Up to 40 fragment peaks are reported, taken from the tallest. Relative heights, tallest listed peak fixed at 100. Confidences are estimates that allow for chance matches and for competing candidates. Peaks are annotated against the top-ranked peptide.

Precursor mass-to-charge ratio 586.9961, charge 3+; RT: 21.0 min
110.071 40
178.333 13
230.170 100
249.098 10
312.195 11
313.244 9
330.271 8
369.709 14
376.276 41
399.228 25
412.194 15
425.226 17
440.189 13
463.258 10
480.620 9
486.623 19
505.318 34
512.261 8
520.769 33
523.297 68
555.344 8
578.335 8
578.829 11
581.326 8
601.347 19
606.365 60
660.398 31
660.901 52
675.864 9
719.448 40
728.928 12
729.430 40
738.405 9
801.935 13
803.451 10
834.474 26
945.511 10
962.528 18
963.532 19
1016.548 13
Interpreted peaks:
230.170,tag ion
606.365,y3
376.276,y1
110.071,imm. H
719.448,y4
505.318,y2
520.769,b7²⁺
660.398,y7²⁺
834.474,y5
399.228,b5²⁺
601.347,internal K[TMT6plex]QD
963.532,y6+i
962.528,y6
412.194,a4
440.189,b4
728.928,y8²⁺
463.258,b6²⁺
945.511,y6-NH3
738.405,internal HK[TMT6plex]QD
581.326,prec-NH3³⁺
512.261,b7-NH3²⁺
Top hit: SSQHK[TMT6plex]QDLTEK[TMT6plex] [0.99]
Calculated mass: 1757.9678 Da
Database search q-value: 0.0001
Protein match: Cytoskeleton-associated protein 4 (CKAP4, Q07065)
Protein positions: 178-188
Taxon: Homo sapiens
Neutral mass: 1757.966 Da
Order taken from the database: S1-Q3

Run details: Biological source: Homo sapiens. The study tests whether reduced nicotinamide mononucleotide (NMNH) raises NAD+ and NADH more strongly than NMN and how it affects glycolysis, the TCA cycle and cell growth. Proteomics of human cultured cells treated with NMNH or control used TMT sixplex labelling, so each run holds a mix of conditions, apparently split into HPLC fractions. Recorded for this sample: material: cultured cells. Digestion of the proteins employed trypsin. Fragment spectra were generated by HCD and measured on Orbitrap Fusion Lumos.